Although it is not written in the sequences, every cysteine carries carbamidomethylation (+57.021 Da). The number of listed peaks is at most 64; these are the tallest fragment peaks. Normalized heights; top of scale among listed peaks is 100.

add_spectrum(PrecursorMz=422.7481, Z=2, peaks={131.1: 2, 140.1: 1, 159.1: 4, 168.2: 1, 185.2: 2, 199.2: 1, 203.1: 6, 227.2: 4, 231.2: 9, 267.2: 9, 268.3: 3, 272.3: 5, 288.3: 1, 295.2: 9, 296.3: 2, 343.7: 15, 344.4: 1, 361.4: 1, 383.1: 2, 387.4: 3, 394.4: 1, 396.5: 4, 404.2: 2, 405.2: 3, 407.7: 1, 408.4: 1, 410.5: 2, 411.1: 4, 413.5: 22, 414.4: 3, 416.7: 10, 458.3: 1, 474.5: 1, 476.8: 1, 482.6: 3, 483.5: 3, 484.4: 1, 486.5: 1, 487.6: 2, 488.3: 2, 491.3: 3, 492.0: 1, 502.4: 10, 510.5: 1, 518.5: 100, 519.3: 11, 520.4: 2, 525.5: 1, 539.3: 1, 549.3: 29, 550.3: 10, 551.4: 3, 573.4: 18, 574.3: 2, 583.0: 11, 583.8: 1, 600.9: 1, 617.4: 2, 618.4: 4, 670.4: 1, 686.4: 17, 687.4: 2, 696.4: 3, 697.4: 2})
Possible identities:
1) SALADVIR, probability 0.99
Modifications: none; Formula: C36H65N11O12; Monoisotopic mass: 843.4814 Da; Bonds covered: 4 of 7; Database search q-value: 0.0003; Protein match: Echinoderm microtubule-associated protein-like 1 (A0A8W8I1P3); Organism: Magallana gigas; Measured neutral mass: 843.482 Da; Order taken from the database: S1-A2, V6-R8
Peaks accounted for: {"159.1": "b2", "272.3": "b3", "343.7": "y6++", "387.4": "y3", "502.4": "y4", "573.4": "y5", "574.3": "y5 13C", "686.4": "y6", "687.4": "y6 13C"}

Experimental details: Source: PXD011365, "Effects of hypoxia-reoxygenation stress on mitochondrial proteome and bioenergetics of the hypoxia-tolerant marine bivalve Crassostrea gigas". The sample derives from Magallana gigas. Experimental condition: material: gill mitochondria; extract: phosphoprotein-enriched mitochondrial proteins. The peptides come from proteins digested with trypsin. Fragment m/z values are accurate only to about 0.5.